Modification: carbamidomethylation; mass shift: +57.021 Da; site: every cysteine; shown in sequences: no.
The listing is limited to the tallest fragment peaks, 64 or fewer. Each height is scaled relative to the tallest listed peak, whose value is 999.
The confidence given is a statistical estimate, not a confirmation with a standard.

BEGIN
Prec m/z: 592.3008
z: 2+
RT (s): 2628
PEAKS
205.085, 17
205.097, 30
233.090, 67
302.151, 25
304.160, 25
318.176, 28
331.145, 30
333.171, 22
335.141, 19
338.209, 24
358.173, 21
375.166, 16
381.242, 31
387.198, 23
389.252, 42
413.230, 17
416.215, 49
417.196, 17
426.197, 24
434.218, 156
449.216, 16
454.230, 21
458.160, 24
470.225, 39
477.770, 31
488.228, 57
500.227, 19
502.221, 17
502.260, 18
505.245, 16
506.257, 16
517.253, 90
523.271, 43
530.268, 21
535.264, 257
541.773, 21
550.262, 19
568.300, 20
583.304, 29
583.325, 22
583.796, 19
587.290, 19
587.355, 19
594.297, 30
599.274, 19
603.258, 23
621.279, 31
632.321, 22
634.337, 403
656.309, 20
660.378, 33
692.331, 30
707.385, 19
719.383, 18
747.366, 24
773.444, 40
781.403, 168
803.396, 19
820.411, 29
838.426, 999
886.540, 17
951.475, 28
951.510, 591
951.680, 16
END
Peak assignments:
333.171: y3 +DAK
434.218: y4 +T
535.264: y5 +T
634.337: y6 +V
781.403: y7 +F
838.426: y8 +G
951.510: y9 +L
541.773: y10^2 +M
233.090: b2 +TM
550.262: b5 +LGF
416.215: y4-H2O
417.196: y4-NH3
517.253: y5-H2O
820.411: y8-H2O
205.097: a2
318.176: a3
583.304: prec-H2O^2
583.796: prec-NH3^2
302.151: internal MLG
304.160: internal GFV
449.216: internal MLGF
Proposed peptide: TMLGFVTTDAK 99%
Molecular formula: C52H86N12O17S; Calculated monoisotopic mass: 1182.5955 Da; Mass error: -7.1 ppm; Explained intensity: 74%; Backbone bonds with an ion: 8 of 10; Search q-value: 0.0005; Observed mass: 1182.587 Da; Cleavage: one end was not made by the enzyme

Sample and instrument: Enzymatic digestion was performed using trypsin.